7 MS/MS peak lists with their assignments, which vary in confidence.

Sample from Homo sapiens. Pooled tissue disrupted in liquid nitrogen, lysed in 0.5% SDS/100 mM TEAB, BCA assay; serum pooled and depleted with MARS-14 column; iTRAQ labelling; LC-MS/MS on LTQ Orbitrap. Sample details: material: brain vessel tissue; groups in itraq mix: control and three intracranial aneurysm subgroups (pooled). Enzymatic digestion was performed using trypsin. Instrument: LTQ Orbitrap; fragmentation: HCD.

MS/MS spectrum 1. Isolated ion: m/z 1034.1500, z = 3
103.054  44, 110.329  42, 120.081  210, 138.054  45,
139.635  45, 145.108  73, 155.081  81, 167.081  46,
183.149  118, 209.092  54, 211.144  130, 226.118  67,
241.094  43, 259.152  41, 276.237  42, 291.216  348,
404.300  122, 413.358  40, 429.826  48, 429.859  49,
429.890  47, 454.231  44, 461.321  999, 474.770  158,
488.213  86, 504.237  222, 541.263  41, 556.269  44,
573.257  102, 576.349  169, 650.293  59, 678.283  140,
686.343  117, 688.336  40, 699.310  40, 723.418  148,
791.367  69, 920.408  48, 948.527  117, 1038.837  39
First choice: [+144.1021]-NMNC[+71.0371]IEMGGNPLENSGFEPGAFDGLK[+144.1021]
Match probability: 0.40
Fragment matches: y1 at 291.216; y2 at 404.300; y3 at 461.321; y4 at 576.349; y5 at 723.418; y8 at 948.527; y8(2+) at 474.770; b1 at 259.152; b3 at 504.237; b4 at 678.283; b5 at 791.367; b6 at 920.408; a4 at 650.293; internal-PG at 155.081; internal-PL-CO at 183.149; internal-PL at 211.144; internal-PGA at 226.118; internal-NPLE at 454.231; internal-PGAFD at 488.213; internal-PLENS at 541.263; immonium F at 120.081; intact tag at 145.108

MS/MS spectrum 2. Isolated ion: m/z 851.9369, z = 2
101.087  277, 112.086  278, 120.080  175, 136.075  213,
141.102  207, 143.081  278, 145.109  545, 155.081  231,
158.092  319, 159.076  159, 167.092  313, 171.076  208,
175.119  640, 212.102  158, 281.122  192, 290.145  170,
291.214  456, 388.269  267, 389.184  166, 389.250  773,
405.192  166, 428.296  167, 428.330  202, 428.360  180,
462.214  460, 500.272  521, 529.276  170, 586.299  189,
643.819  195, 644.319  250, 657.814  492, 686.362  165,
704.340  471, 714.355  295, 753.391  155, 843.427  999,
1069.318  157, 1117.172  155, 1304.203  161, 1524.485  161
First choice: [+144.1021]-ME[+57.0215]LERPGGNEITR
Match probability: 0.30
Next best: [+144.1021]-M[+57.0215]ELERPGGNEITR - 0.25; [+144.1021]-MELE[+57.0215]RPGGNEITR - 0.20
The fragments leave the site open.
Fragment matches (first sequence): y1 at 175.119; y3 at 389.250; y8 at 843.427; y9(2+) at 500.272; b2 at 462.214; b4 at 704.340; b10(2+) at 657.814; b11(2+) at 714.355; y1-NH3 at 158.092; internal-PG at 155.081; internal-PGG at 212.102; immonium R-NH3 at 112.086; intact tag at 145.109

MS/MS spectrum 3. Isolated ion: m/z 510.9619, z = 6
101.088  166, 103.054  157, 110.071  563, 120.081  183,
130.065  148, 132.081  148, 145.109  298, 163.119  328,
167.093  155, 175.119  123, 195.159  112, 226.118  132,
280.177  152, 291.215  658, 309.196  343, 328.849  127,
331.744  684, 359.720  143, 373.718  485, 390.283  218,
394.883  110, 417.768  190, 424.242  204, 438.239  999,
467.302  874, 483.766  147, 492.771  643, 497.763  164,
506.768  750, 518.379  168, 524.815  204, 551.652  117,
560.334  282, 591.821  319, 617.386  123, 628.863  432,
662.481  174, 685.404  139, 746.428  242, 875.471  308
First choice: [+144.1021]-K[+144.1021]AEEEHLGILGPQLHADVGDK[+144.1021]VK[+144.1021] selected as M+1
Match probability: 0.98
Elemental formula: C125[13C]12H227N35[15N]4O39; Theoretical neutral mass: 3058.7262 Da
Fragment matches: y1 at 291.215; y2 at 390.283; y3 at 662.481; y3(2+) at 331.744; y5(2+) at 417.768; y6(2+) at 467.302; y7(2+) at 524.815; y8(2+) at 560.334; y9(2+) at 628.863; y10(2+) at 685.404; b3 at 617.386; b3(2+) at 309.196; b4 at 746.428; b4(2+) at 373.718; b5 at 875.471; b5(2+) at 438.239; b6(2+) at 506.768; b8(2+) at 591.821; b8(3+) at 394.883; b6-H2O(2+) at 497.763; internal-PQ at 226.118; immonium H at 110.071; intact tag at 145.109

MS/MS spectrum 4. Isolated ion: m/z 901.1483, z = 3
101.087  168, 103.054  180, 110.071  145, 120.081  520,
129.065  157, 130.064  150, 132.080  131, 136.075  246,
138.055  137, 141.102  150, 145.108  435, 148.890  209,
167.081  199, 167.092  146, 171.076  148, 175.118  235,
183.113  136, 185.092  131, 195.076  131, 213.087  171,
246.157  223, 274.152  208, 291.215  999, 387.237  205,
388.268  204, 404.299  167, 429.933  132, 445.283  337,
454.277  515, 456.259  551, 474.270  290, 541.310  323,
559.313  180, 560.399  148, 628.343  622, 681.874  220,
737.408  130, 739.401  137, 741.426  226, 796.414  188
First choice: [+144.1021]-SK[+144.1021]E[+57.0215]LTTEIDNNIEQISSYK[+144.1021]
Match probability: 0.15
Next best: [+144.1021]-SK[+144.1021]ELTTE[+57.0215]IDNNIEQISSYK[+144.1021] - 0.15
The fragments leave the site open.
Fragment matches (first sequence): y1 at 291.215; y2 at 454.277; y3 at 541.310; y4 at 628.343; y5 at 741.426; b9(2+) at 681.874; immonium Y at 136.075; intact tag at 145.108

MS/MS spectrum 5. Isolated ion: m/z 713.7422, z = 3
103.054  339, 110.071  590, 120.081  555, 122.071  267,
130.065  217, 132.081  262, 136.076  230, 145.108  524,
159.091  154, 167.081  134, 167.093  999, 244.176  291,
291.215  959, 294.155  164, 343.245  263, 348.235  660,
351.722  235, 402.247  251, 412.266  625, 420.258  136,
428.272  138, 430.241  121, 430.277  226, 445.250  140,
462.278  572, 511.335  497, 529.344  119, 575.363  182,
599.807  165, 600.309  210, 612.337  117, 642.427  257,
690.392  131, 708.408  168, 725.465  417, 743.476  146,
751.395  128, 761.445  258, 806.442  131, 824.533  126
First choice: [+144.1021]-VVSVLTVVH[+57.0215]QDWLNGK[+144.1021]
Match probability: 0.65
Next best: [+144.1021]-VVSVLTVVHQD[+57.0215]WLNGK[+144.1021] - 0.05
The fragments leave the site open.
Fragment matches (first sequence): y1 at 291.215; y2 at 348.235; y3 at 462.278; y4 at 575.363; y5 at 761.445; y8(2+) at 599.807; b1 at 244.176; b2 at 343.245; b3 at 430.277; b4 at 529.344; b5 at 642.427; b6 at 743.476; y3-NH3 at 445.250; b3-H2O at 412.266; b4-H2O at 511.335; b6-H2O at 725.465; b7-H2O at 824.533; internal-VH[+57.0215] at 294.155; immonium H at 110.071; immonium W at 159.091; intact tag at 145.108; y8(2+) 13C at 600.309

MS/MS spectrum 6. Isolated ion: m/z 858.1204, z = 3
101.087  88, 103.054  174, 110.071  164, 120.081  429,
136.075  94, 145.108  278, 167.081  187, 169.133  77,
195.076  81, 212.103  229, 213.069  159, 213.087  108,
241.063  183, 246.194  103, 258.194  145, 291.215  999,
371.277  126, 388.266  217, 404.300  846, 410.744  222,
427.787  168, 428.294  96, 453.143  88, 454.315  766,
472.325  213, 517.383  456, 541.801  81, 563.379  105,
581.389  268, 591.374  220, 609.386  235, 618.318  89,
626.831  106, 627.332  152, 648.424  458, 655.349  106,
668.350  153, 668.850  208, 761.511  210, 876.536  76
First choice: [+144.1021]-IITHPNFN[+0.9840]GNTLDNDIMLIK[+144.1021]
Match probability: 0.75
Next best: [+144.1021]-IITHPNFNGNTLDN[+0.9840]DIMLIK[+144.1021] - 0.10; [+144.1021]-IITHPNFNGN[+0.9840]TLDNDIMLIK[+144.1021] - 0.05
The fragments leave the site open.
Fragment matches (first sequence): y1 at 291.215; y2 at 404.300; y3 at 517.383; y4 at 648.424; y5 at 761.511; y6 at 876.536; b1 at 258.194; b2 at 371.277; b3 at 472.325; b4 at 609.386; b6(2+) at 410.744; b3-H2O at 454.315; b4-H2O at 591.374; b10-H2O(2+) at 618.318; a4 at 581.389; internal-PN at 212.103; immonium H at 110.071; immonium F at 120.081; intact tag at 145.108

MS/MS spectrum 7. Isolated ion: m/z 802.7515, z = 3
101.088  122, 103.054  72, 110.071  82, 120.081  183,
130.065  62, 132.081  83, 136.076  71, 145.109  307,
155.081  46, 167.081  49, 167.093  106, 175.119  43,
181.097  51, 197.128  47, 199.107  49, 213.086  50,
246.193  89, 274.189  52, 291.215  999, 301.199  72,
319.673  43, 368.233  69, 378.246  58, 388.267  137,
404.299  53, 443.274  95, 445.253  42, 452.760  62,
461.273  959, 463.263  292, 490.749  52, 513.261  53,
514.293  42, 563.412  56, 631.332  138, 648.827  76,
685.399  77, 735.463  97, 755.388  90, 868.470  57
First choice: [+144.1021]-MGPTE[-18.0106]LLIEMEDWK[+144.1021]GDK[+144.1021]
Match probability: 0.55
Next best: [+144.1021]-MGPT[-18.0106]ELLIEMEDWK[+144.1021]GDK[+144.1021] - 0.30
The fragments leave the site open.
Fragment matches (first sequence): y1 at 291.215; y3 at 463.263; y4 at 735.463; y4(2+) at 368.233; y5(2+) at 461.273; y8(2+) at 648.827; b6 at 755.388; b7 at 868.470; y1-NH3 at 274.189; y3-H2O at 445.253; y5-NH3(2+) at 452.760; b4-H2O at 513.261; internal-GP at 155.081; internal-PT-H2O at 181.097; internal-PT at 199.107; internal-TE[-18.0106] at 213.086; internal-DWK[+144.1021]G at 631.332; intact tag at 145.109